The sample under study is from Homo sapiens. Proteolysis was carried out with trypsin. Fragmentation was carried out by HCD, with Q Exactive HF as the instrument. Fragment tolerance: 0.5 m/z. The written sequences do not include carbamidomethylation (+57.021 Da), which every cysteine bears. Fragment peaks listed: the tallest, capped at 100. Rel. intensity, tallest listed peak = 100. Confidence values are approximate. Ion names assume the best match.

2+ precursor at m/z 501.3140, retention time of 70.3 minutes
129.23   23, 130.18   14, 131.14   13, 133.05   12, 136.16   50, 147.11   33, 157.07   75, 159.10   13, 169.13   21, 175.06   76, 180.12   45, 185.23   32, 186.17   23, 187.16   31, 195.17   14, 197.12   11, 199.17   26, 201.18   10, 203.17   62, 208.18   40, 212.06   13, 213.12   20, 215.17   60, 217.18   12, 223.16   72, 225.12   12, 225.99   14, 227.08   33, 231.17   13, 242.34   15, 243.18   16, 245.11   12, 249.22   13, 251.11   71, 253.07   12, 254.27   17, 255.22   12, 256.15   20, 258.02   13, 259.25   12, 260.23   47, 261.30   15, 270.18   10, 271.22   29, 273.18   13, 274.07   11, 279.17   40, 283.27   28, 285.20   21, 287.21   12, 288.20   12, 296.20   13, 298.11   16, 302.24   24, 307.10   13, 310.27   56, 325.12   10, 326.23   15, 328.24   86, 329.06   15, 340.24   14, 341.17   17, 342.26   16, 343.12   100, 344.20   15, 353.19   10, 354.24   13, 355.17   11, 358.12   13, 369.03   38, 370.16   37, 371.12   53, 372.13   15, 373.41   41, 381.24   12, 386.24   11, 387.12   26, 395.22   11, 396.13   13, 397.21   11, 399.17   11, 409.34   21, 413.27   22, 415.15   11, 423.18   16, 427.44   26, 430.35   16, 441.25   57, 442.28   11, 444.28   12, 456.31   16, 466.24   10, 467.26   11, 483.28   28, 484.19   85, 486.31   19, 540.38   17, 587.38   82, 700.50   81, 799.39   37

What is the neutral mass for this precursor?
Using (m/z − 1.00728) × 2, the mass is 1000.613 Da.

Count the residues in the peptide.
Residue count: 9.

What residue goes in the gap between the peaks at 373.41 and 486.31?
Difference 112.90, in line with leucine or isoleucine (L/I) (residue mass 113.08).

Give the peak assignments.
147.11 y1; 175.06 a2; 203.17 b2; 243.18 y2-NH3; 260.23 y2; 373.41 y3; 415.15 b4; 486.31 y4; 587.38 y5; 700.50 y6

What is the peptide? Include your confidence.
SDVLTLLIK (confident, 99%)

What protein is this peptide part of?
Lon protease homolog, mitochondrial (LONP1, P36776), residues 693 to 701.

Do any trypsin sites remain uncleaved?
It has none.